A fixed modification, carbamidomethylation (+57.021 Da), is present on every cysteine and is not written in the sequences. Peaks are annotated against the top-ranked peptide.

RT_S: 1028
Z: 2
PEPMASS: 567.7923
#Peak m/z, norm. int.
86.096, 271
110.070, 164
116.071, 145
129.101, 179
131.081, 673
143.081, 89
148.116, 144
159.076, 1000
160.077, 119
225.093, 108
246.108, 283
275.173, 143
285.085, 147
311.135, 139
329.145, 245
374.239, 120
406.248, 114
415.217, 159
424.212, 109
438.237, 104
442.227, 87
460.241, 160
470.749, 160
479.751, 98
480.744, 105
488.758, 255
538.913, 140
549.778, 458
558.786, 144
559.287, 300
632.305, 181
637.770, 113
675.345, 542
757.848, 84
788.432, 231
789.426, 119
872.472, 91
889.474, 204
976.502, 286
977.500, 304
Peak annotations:
275.17  y2 +QK
374.24  y3 +V
675.35  y5 +WD
788.43  y6 +L
889.47  y7 +T
976.50  y8 +S
488.76  y8²⁺
159.08  b2 +SA
246.11  b3 +S
460.24  b5 +TL
129.10  y1-H2O
479.75  y8-H2O²⁺
329.15  b4-H2O
442.23  b5-H2O
131.08  a2
558.79  prec-H2O²⁺
559.29  prec-NH3²⁺
86.10  imm(L/I)
977.50  y8 iso1
Sequences that fit:
- SASTLWDVQK, probability 0.99
Modifications: none | Bond coverage: 6 of 9 | Organism: Equus caballus | Residues whose order the peaks leave open: S1-A2, W6-D7, Q9-K10

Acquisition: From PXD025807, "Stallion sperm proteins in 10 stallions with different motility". Source organism: Equus caballus. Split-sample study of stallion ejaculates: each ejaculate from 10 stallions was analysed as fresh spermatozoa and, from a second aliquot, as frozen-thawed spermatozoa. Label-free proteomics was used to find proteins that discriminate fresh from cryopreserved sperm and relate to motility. The sample: material: spermatozoa; method: reversed-phase UHPLC, positive ESI, Q-TOF, auto MS/MS, label-free. Protein cleavage by trypsin. Ion dissociation was performed by CID.